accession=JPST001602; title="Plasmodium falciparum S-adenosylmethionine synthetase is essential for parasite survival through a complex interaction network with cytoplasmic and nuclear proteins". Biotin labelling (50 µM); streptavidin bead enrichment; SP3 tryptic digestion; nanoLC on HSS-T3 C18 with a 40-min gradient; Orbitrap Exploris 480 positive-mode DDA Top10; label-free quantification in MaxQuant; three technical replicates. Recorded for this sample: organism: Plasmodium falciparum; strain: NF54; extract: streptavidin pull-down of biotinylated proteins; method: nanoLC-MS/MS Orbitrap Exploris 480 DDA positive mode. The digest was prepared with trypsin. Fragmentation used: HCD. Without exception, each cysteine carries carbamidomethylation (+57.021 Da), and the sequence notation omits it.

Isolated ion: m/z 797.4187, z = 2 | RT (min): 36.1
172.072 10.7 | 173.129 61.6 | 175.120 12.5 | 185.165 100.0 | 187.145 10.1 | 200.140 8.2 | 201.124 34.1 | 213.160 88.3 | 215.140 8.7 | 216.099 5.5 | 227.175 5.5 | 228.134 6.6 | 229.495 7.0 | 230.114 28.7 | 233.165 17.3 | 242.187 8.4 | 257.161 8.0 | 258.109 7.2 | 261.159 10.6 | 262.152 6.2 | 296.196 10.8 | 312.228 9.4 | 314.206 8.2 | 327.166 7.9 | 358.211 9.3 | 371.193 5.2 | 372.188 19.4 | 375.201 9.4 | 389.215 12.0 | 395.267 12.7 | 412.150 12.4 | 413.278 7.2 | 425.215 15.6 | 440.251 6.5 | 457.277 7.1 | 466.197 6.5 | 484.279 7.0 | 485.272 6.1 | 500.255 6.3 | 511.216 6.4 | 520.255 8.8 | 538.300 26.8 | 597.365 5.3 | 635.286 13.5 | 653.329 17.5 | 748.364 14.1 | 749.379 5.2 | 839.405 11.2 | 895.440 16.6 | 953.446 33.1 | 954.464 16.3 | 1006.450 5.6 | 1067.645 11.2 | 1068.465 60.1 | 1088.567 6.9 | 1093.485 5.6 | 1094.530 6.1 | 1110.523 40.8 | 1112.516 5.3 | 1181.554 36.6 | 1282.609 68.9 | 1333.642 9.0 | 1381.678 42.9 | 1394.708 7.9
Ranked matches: {"VIVTIDNWDIYSR": "99%"}
PTMs: none
Chemical formula: C73H112N18O22
Error: +1.9 ppm
Cleavages seen: 11 of 12
Precursor neutral mass: 1592.823 Da
Assigned peaks: 175.120 [y1] | 185.165 [a2] | 187.145 [int. TI-CO] | 213.160 [b2] | 215.140 [int. TI] | 262.152 [y2] | 296.196 [int. IVT-H2O] | 312.228 [b3] | 314.206 [int. IVT] | 395.267 [b4-H2O] | 413.278 [b4] | 425.215 [y3] | 538.300 [y4] | 653.329 [y5] | 839.405 [y6] | 953.446 [y7] | 1068.465 [y8] | 1181.554 [y9] | 1282.609 [y10] | 1381.678 [y11]
Apparently also in the isolation window: SIGNISQFLDMNQK (2+, m/z 797.90): 201.124 [b2] | 372.188 [b4] | 389.215 [y3] | 485.272 [b5] | 520.255 [y4] | 635.286 [y5] | 748.364 [y6] | 895.440 [y7] | 1110.523 [y9]